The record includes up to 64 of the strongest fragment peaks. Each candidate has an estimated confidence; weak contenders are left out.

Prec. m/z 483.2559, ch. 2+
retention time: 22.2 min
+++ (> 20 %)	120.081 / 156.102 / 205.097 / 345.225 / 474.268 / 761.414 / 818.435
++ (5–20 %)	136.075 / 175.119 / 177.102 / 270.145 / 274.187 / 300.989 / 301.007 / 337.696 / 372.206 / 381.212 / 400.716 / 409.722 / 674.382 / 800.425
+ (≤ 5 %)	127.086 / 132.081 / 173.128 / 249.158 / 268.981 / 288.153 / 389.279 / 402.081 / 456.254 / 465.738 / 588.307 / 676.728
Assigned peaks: y1 +R at 175.119 | y2 +V at 274.187 | y3 +A at 345.225 | y4 +E at 474.268 | y5 +K[Lactyl] at 674.382 | y5++ at 337.696 | y6 +S at 761.414 | y6++ at 381.212 | y7 +G at 818.435 | y7++ at 409.722 | b2 +FG at 205.097 | y4-H2O at 456.254 | y6-H2O++ at 372.206 | y7-H2O at 800.425 | y7-H2O++ at 400.716 | a2 at 177.102 | int(SK[Lactyl]-H2O) at 270.145 | int(SK[Lactyl]) at 288.153 | immonium F at 120.081
Rank 1: FGSK[Lactyl]EAVR
How sure: 90%
Modifications: lactylation on K4
Elemental formula: C42H68N12O14
Precursor mass error: -0.6 ppm
Share of listed intensity explained: 83%
Backbone bonds with an ion: 7 of 7
Protein: Alpha-1,4 glucan phosphorylase (LOC113206561, A0A6J1SCP9)
Order not shown by the fragments: none

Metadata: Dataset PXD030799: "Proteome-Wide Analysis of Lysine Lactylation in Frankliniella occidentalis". Organism(s): Frankliniella sp. BIOUG14947-G11. Recorded for this sample: material: whole insect; extract: anti-lactyllysine immunoaffinity enrichment. For digestion, trypsin was used. Precursors were fragmented using HCD; instrument: Q Exactive HF.